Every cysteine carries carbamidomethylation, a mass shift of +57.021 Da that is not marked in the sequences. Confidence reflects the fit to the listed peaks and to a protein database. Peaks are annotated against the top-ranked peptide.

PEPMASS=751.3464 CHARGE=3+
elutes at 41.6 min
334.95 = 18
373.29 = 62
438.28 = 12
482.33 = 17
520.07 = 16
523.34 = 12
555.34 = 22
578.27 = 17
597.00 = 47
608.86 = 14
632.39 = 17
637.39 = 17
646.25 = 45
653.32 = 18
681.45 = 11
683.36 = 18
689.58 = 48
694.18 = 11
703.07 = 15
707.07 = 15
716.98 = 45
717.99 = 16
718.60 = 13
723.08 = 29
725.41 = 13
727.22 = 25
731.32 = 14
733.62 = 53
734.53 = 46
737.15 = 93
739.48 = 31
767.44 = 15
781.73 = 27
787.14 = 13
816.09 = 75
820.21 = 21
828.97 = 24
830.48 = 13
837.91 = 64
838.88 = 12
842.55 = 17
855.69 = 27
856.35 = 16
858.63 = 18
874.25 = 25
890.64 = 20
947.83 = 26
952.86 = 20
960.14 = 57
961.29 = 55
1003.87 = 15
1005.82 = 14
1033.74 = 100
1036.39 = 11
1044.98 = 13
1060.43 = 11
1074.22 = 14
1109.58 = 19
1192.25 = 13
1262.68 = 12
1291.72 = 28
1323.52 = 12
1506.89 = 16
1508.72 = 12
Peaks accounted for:
- 334.95: y3 +TSK
- 520.07: y5 +AN
- 373.29: y7^2 +PQ
- 874.25: y8 +E
- 1060.43: y10 +VS
- 608.86: y11^2 +R
- 716.98: y13^2 +DT
- 781.73: y14^2 +E
- 837.91: y15^2 +I
- 960.14: y17^2 +DE
- 1033.74: y18^2 +F
- 578.27: b5
- 820.21: b7 +IE
- 1036.39: b9 +DT
- 1192.25: b10 +R
- 597.00: b10^2
- 646.25: b11^2 +V
- 727.22: y7-18
- 856.35: y8-18
- 828.97: y15-18^2
- 637.39: b11-18^2
- 689.58: b12^2 or y18^3
Plausible peptides:
* DAFDEIEDTRVSEPQANTSK (0.99)
Modifications: none; Calculated monoisotopic mass: 2251.0240 Da; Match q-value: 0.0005; From protein: Beta-gamma crystallin domain containing 3 (Crybg3, A0A338P6N4); Species: Mus musculus; Measured neutral mass: 2251.017 Da; Order not shown by the fragments: D1-A2, D4-E5, D8-T9, P14-Q15, A16-N17, T18-K20

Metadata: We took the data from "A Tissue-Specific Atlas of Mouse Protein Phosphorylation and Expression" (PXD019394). Sample origin: Mus musculus. Experimental condition: run type: fraction series; material: testis; extract: phosphopeptides, SCX-IMAC enrichment; fraction: 10. Proteins were subjected to digestion with trypsin. These are CID spectra acquired on LTQ Orbitrap. The fragment scans are low resolution (about ±0.5 m/z).